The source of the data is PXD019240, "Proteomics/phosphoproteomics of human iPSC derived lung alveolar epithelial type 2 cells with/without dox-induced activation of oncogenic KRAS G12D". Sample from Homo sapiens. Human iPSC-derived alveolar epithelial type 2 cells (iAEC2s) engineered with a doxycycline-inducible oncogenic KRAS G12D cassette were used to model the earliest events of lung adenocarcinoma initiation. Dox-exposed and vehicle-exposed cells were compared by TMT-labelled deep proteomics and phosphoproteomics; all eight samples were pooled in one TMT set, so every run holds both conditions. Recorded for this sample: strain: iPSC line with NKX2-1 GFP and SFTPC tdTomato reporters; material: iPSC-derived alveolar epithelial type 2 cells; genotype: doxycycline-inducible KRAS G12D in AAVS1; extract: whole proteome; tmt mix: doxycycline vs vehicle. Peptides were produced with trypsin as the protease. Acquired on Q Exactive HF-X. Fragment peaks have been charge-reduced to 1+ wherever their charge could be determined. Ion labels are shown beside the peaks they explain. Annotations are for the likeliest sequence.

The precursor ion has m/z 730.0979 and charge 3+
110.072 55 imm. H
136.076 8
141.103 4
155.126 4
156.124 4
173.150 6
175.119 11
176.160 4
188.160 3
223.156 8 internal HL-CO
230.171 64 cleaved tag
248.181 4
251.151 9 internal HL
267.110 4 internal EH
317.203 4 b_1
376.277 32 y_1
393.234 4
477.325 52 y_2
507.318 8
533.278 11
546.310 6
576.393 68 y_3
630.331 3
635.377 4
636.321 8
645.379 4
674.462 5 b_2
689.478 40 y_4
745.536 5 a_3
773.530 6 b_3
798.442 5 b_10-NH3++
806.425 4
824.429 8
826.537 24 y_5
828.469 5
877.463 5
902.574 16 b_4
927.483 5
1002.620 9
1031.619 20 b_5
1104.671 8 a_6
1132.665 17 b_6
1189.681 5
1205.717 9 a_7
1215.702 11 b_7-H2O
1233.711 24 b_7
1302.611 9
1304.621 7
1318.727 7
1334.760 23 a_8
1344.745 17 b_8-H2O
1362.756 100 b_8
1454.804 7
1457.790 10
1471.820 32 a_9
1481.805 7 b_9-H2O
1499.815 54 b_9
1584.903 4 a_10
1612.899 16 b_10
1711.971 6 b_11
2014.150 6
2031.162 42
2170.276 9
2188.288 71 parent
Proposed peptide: [+229.1629]-SK[+229.1629]VEETTEHLVTK[+229.1629] - 99%
Modified residues: a TMT 6/10/11-plex tag on the N-terminus, a TMT 6/10/11-plex tag on K2 and a TMT 6/10/11-plex tag on K13 | Monoisotopic mass: 2187.2719 Da | Mass error: -0.0 ppm | Matched intensity: 78% | Bond coverage: 12 of 12 | Protein's organism: Homo sapiens | Observed mass: 2187.272 Da | Residues the ladder does not order: none